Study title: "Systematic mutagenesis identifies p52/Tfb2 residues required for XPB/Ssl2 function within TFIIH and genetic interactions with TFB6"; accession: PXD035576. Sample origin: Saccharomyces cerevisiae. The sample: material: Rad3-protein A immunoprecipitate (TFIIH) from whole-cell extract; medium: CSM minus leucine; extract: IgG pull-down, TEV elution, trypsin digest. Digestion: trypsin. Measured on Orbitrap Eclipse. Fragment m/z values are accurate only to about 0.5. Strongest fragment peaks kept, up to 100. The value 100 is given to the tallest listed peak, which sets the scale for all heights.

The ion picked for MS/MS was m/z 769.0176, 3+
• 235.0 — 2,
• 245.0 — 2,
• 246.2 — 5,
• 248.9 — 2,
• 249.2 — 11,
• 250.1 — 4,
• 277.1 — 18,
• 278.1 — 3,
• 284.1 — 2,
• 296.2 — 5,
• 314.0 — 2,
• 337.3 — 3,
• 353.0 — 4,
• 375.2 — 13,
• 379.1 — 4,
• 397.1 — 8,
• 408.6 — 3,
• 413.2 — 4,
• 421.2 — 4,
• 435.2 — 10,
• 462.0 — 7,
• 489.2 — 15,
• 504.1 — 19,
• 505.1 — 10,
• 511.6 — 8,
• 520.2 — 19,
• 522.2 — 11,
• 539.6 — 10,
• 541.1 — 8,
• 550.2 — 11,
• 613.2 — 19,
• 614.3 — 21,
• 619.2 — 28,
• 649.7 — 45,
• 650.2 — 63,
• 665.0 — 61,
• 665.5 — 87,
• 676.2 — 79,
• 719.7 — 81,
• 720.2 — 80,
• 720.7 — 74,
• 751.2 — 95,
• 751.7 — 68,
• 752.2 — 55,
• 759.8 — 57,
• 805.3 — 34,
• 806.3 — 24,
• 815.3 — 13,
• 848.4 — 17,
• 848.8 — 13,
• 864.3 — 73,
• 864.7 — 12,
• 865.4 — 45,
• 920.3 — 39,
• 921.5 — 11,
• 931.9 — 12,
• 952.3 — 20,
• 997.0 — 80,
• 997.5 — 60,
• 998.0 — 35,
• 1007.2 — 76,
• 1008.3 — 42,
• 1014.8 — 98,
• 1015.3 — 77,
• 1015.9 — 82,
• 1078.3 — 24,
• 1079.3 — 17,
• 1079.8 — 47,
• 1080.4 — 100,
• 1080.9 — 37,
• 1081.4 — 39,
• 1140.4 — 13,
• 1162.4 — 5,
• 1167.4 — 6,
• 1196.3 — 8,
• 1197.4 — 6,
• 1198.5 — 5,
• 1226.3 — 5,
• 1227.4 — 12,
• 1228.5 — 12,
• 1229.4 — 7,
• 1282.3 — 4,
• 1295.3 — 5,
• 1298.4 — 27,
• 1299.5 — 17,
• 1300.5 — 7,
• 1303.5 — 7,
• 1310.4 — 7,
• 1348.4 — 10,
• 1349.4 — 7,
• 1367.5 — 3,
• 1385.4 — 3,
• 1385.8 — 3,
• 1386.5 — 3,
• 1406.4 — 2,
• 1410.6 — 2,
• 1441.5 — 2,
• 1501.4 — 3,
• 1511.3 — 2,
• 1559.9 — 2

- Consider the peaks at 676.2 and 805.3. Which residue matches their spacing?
  Gap: 129.1 | Match: glutamate (E) | Residue mass: 129.0

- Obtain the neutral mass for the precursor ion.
  The value is 2304.031 Da, the product of (m/z − 1.00728) and 3.

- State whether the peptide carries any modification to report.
  None to report.

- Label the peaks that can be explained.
  246.2 [y2 +VK] | 375.2 [y3 +E] | 504.1 [y4 +E] | 619.2 [y5 +D] | 676.2 [y6 +G] | 805.3 [y7 +E] | 920.3 [y8 +D] | 1007.2 [y9 +S] | 1078.3 [y10 +A] | 539.6 [y10(2+)] | 613.2 [y11(2+) +F] | 1441.5 [y13 +SE] | 1014.8 [y18(2+)] | 277.1 [b2 +YL] | 650.2 [b5 +PYI] | 864.3 [b7 +DV] | 1080.4 [b9 +SE] | 1227.4 [b10 +F] | 614.3 [b10(2+)] | 1298.4 [b11 +A] | 649.7 [b11(2+)] | 1385.4 [b12 +S] | 751.2 [b13(2+) +D] | 815.3 [b14(2+) +E] | 1079.8 [b19(2+)] | 1367.5 [b12-H2O] | 921.5 [y8 isotope] | 1008.3 [y9 isotope] | 1079.3 [y10 isotope] | 1299.5 [b11 isotope]

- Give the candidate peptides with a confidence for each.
  YLPYIDVSEFASDEGDEEVK (prob. 0.99)

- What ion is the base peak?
  Ion b9 is the peak at m/z 1080.4: the first 9 residues (YLPYIDVSE), charge 1+.